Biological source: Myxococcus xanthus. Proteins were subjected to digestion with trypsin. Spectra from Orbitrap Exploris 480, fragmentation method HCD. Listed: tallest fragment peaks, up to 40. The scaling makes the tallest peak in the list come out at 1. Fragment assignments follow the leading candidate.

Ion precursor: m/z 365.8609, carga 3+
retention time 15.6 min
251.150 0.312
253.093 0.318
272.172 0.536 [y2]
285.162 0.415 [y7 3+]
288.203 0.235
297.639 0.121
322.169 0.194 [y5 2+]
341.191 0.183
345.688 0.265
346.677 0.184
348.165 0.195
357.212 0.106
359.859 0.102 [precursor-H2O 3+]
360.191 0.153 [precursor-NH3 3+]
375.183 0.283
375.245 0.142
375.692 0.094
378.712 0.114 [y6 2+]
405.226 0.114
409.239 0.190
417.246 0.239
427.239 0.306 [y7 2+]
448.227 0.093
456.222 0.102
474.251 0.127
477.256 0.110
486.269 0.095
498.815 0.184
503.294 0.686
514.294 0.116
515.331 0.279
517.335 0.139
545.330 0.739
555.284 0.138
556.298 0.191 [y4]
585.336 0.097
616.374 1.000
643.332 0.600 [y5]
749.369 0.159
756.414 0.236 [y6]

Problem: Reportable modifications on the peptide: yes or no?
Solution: Nope.

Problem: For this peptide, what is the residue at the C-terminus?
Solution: R, that is, arginine.

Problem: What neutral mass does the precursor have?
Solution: Subtract 1.00728 from the m/z and multiply the result by 3: 1094.561 Da.

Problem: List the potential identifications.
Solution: QNPLSFHPR
Chance of being right: 99%
Other possibilities: -
Probable co-eluting peptide: NKPHVNIGTIGHVDHGK [z=5] - y3 341.191, y4 456.222, b4 477.256, y7 749.369